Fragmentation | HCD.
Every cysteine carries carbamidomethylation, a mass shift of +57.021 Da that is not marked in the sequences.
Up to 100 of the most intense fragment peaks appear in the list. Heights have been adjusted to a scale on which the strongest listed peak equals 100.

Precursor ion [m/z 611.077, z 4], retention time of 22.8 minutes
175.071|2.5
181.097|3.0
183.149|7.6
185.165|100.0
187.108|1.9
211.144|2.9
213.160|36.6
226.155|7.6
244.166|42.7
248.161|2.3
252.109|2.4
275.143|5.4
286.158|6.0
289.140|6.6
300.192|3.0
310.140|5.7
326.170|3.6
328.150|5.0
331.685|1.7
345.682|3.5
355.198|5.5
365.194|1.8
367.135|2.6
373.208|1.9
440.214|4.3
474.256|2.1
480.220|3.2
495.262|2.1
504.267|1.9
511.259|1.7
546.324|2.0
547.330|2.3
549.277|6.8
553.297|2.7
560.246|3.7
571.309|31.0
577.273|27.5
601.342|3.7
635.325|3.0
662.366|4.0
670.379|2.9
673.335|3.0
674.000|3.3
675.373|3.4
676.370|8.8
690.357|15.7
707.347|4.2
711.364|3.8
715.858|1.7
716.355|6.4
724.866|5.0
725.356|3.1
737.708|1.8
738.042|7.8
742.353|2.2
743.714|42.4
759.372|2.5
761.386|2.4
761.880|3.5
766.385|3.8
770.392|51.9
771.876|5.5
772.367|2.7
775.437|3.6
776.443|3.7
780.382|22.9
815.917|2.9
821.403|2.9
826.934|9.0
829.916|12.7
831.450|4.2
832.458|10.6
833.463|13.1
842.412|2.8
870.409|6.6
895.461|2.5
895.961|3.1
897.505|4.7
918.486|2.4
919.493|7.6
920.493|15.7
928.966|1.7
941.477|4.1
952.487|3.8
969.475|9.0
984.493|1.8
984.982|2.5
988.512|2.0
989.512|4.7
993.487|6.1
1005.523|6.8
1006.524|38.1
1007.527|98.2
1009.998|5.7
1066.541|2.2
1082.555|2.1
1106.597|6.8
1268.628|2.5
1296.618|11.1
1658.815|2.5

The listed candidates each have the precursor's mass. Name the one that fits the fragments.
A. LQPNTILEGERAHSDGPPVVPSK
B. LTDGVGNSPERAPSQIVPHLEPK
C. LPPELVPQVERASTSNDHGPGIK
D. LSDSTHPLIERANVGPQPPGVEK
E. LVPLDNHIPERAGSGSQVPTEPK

The answer is LVPLDNHIPERAGSGSQVPTEPK, option E. Totals of matched b and y ions: 1 for A, 4 for B, 1 for C, 1 for D and 17 for E.

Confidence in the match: almost certain, 99%
Ion assignments:
183.15 int(PL-CO)
185.17 a2
187.11 y3^2
211.14 int(PL)
213.16 b2
226.16 y2-H2O
244.17 y2
252.11 int(NH)
286.16 y5^2
310.14 int(PTE-H2O)
326.17 int(PLD)
328.15 int(PTE)
355.20 y3-H2O
365.19 int(NHI)
367.14 int(DNH)
373.21 y3
440.21 int(PLDN)
474.26 y4
480.22 int(LDNH)
511.26 int(PERAG)
553.30 y5-H2O
571.31 y5
577.27 int(PLDNH)
635.33 y18^3
670.38 y6
690.36 int(PLDNHI)
711.36 y20^3
743.71 y21^3
761.39 y15-H2O^2
761.88 y15-NH3^2
770.39 y15^2
826.93 y16^2
895.46 y17^2
895.96 y17^2 13C
952.49 y18^2
1010.00 y19^2
1066.54 y20^2